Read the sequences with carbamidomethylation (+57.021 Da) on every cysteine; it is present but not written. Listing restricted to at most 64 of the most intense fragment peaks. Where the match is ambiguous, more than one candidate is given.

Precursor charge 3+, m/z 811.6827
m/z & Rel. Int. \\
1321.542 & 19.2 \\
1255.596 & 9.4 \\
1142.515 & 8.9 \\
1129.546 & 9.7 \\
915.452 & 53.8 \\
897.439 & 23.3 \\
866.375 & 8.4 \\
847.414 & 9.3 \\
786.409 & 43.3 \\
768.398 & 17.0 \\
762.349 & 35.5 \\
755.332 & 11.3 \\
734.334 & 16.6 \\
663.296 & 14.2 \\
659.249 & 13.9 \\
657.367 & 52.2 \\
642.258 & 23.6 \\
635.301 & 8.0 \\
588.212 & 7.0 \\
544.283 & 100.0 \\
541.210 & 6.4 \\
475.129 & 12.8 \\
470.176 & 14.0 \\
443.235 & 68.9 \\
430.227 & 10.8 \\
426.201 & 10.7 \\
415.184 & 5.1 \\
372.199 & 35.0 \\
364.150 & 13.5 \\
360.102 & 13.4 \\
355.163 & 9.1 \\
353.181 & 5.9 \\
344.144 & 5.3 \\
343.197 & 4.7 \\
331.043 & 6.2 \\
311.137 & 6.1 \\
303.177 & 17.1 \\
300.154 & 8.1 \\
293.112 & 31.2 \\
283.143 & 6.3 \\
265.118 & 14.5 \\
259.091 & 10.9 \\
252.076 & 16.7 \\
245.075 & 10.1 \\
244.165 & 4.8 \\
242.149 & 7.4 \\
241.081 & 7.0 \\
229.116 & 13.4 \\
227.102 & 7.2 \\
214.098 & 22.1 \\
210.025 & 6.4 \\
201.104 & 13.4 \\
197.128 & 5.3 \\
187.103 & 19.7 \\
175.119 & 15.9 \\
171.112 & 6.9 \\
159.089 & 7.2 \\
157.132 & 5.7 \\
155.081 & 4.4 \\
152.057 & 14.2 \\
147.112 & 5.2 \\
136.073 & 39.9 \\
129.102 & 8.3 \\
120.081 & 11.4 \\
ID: YEAEGLALDDEDVEELTAS[Phospho]QR
Estimated confidence: 99%
PTMs: phosphorylation on S19 | Calculated monoisotopic mass: 2432.0268 Da | Precursor error: -0.2 ppm | Matched intensity: 68% | Bonds covered: 11 of 20 | Observed mass: 2432.026 Da | Peptide ends: one end was not made by the enzyme | Residues whose order the peaks leave open: Y1-E2, E4-L6, D9-D12, V13-L16
Labelled peaks:
mz,ion
175.12,y1 +R
303.18,y2 +Q
470.18,y3 +S[Phospho]
541.21,y4 +A
642.26,y5 +T
293.11,b2 +YE
364.15,b3 +A
663.30,b6 +EGL
734.33,b7 +A
847.41,b8 +L
1321.54,b12
372.20,y3-H3PO4
443.24,y4-H3PO4
544.28,y5-H3PO4
657.37,y6-H3PO4
786.41,y7-H3PO4
866.38,y7-H2O
915.45,y8-H3PO4
1129.55,y10-H3PO4
265.12,a2
635.30,a6
171.11,int GL
229.12,int LD
241.08,int EE-H2O
242.15,int GLA
245.08,int DE
259.09,int EE
300.15,int EGL
344.14,int LDD
360.10,int DDE
415.18,int ALDD
475.13,int DDED
136.07,imm. Y

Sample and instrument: Sample source (organism): Homo sapiens. Sample details: material: cancer cell line. The protease here was trypsin. Mass spectrometer used: Q Exactive Plus.